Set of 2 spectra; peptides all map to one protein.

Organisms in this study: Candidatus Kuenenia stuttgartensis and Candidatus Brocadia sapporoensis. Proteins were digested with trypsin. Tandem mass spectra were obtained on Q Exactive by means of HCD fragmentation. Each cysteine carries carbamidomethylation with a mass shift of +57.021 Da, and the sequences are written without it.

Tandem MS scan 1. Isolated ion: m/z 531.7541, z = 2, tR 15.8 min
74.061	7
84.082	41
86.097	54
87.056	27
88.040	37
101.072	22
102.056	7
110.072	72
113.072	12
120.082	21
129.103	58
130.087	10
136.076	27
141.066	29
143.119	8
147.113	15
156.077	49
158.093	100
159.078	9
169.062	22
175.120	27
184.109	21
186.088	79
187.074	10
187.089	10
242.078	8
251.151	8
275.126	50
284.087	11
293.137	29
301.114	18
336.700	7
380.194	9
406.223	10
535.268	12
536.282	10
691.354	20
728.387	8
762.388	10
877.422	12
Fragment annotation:
ion	m/z
immonium L/I	86.097
a1	87.056
immonium D	88.040
immonium E	102.056
immonium H	110.072
y1	156.077
a2	158.093
internal AD-CO	159.078
b2-NH3	169.062
b2	186.088
internal AD	187.074
internal IH	251.151
y2-H2O	275.126
b3-NH3	284.087
y2	293.137
b3	301.114
internal EIH	380.194
y3	406.223
y4	535.268
y6	691.354
y7	762.388
y8	877.422
Best hit: NADAGVEIHH
Match confidence: high

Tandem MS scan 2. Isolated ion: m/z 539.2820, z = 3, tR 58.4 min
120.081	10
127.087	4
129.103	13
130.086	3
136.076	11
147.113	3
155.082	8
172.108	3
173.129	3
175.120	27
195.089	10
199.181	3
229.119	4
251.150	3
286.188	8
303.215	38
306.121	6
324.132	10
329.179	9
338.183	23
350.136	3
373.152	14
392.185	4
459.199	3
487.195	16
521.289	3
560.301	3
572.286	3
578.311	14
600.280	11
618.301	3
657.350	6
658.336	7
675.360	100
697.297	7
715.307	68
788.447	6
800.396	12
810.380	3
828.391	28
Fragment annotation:
ion	m/z
internal PG-CO	127.087
immonium Y	136.076
internal PG	155.082
y1	175.120
b2	195.089
internal LD	229.119
y2-NH3	286.188
y2	303.215
b3-H2O	306.121
b3	324.132
y5²⁺	338.183
internal GEY	350.136
internal PGW(diox)	373.152
internal YLD	392.185
a4	459.199
b4	487.195
y3	521.289
a5	572.286
y4	578.311
b5	600.280
y5-NH3	658.336
y5	675.360
b6-H2O	697.297
b6	715.307
y6	788.447
a7	800.396
b7-H2O	810.380
b7	828.391
Best hit: HGEYLDLLPGW(diox)KR
Match confidence: fairly high

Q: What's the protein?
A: Hydroxylamine oxidoreductase (hao, Q1PX48, Kuenenia stuttgartiensis).

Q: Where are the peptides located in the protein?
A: HGEYLDLLPGWKR (495-507), NADAGVEIHH (527-536).

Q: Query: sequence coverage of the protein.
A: Coverage by residue: 23 of 536 (4%).